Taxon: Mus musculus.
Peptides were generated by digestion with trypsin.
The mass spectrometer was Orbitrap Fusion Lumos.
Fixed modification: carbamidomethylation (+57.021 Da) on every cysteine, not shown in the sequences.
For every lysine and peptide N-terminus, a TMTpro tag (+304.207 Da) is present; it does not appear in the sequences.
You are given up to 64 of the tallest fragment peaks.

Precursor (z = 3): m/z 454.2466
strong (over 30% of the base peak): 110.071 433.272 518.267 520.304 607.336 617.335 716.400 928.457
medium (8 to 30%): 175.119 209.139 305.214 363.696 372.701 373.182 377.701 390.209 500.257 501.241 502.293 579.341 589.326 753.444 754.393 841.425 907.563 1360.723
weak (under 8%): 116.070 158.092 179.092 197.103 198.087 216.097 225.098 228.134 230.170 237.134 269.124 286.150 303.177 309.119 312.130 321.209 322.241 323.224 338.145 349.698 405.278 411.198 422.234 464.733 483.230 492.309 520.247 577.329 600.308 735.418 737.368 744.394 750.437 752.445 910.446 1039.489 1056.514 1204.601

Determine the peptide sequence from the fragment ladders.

Precursor: m/z 454.2466; charge: 3+; neutral mass: 1359.718 Da.

y series, read from the C-terminus, beginning at water plus a proton (19.018):
y1 175.119: +156.101 = R
y2 303.177: +128.058 = Q
y3 390.209: +87.032 = S
y4 518.267: +128.058 = Q
y5 617.335: +99.068 = V
y6 754.393: +137.058 = H
y7 841.425: +87.032 = S
y8 928.457: +87.032 = S
Gap between the last y ion and the whole peptide (MH+): 432.27 = Q with the terminal +304.21

Reading from the N-terminal end, the b series starts at a proton (1.007):
b1 433.272: +432.265 = Q with the terminal +304.21
b2 520.304: +87.032 = S
b3 607.336: +87.032 = S
b4 744.394: +137.058 = H

Spectrum assigned to QSSHVQSQR (calc. 1359.718 Da).

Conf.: secure
Peak assignments:
imm(H): 110.071
y5: 617.335
y4: 518.267
b3: 607.336
b2: 520.304
a4: 716.400
y8: 928.457
b1: 433.272
y1: 175.119
b3-H2O: 589.326
y3: 390.209
y6: 754.393
a3: 579.341
b4++: 372.701
y4-NH3: 501.241
y4-H2O: 500.257
y7: 841.425
y6++: 377.701
b4-H2O++: 363.696
tag ion: 305.214
HV-CO internal: 209.139
b2-H2O: 502.293
y3-NH3: 373.182
parent: 1360.723
QS internal: 216.097
b4: 744.394
y1-NH3: 158.092
y2-NH3: 286.150
SH-CO internal: 197.103
y2: 303.177
a1: 405.278
HV internal: 237.134
SSH internal: 312.130
a2: 492.309
y5-NH3: 600.308
QS-H2O internal: 198.087
VQ internal: 228.134
SH internal: 225.098
y8-H2O: 910.446
y6-NH3: 737.368
SSHV internal: 411.198
b5++: 422.234
y8++: 464.733